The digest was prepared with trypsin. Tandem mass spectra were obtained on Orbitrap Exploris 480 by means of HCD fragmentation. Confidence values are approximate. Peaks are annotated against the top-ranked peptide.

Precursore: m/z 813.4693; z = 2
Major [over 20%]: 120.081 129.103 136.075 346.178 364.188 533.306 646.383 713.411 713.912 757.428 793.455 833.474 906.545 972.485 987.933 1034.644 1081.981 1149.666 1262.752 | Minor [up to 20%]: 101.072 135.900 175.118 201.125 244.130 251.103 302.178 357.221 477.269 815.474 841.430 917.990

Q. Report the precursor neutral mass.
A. Using (m/z − 1.00728) × 2, the mass is 1624.924 Da.

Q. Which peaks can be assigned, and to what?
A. y1 175.118, y5 533.306, y6 646.383, y7 793.455, y8 906.545, y9 1034.644, y10 1149.666, y11 1262.752, y12++ 713.411, b2 201.125, b3 364.188, b4 477.269, b7 833.474, b3-H2O 346.178, b7-H2O 815.474, int DK 244.130, int SY 251.103, Imm-F 120.081, Imm-Y 136.075, y12++ M+1 713.912

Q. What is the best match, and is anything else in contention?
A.
1. LSYLDKLFLTVTGR (0.99)

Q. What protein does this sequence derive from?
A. TonB-dependent receptor plug (Celly_2497, F0RI33, Cellulophaga lytica), residues 606 to 619.

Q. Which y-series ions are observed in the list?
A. y1, y5, y6, y7, y8, y9, y10, y11 and y12.